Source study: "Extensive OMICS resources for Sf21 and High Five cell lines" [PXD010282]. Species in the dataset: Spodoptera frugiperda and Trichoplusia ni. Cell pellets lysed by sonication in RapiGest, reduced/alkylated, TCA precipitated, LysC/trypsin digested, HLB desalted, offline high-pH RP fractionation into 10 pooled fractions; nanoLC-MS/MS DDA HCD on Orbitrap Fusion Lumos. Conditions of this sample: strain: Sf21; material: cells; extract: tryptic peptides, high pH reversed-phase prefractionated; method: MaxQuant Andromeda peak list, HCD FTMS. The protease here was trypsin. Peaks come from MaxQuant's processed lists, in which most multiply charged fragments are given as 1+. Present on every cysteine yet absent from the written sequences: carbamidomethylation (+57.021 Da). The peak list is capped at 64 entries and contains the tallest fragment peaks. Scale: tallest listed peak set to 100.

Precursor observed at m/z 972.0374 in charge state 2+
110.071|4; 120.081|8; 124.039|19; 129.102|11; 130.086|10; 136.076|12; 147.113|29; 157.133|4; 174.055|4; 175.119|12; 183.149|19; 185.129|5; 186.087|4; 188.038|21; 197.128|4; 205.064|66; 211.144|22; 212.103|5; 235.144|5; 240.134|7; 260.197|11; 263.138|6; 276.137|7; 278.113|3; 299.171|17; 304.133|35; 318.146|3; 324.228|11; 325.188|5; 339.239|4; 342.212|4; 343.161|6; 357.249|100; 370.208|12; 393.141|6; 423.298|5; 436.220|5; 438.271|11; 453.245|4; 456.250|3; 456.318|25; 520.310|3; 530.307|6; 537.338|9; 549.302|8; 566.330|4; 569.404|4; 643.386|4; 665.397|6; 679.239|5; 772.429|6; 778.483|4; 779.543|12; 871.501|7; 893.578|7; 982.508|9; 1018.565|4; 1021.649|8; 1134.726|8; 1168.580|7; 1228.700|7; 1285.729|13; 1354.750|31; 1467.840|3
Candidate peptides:
- GM(ox)VYNDLLQNPLLVPLK (confidence 99%)
Mods: oxidation on M2
Chemical formula: C89H147N21O25S
Monoisotopic mass: 1942.0598 Da
Bonds covered: 11 of 16
Order taken from the database: G1-M2, Y4-L7, P11-L12
Fragment matches:
y1-H2O 129.10
y1-NH3 130.09
immonium Y 136.08
y1 147.11
PL-CO internal 183.15
VP internal 197.13
b2 205.06
PL internal 211.14
NP internal 212.10
VY-CO internal 235.14
b3-CH4SO 240.13
y2 260.20
VY internal 263.14
a3 276.14
YN internal 278.11
b3 304.13
PLL internal 324.23
NPL internal 325.19
y3-H2O 339.24
NDL internal 343.16
y3 357.25
YND internal 393.14
PLLV internal 423.30
NPLL internal 438.27
LQNP internal 453.25
y4 456.32
y5 569.40
b6-NH3 679.24
y7 779.54
y8 893.58
y9 1021.65
y10 1134.73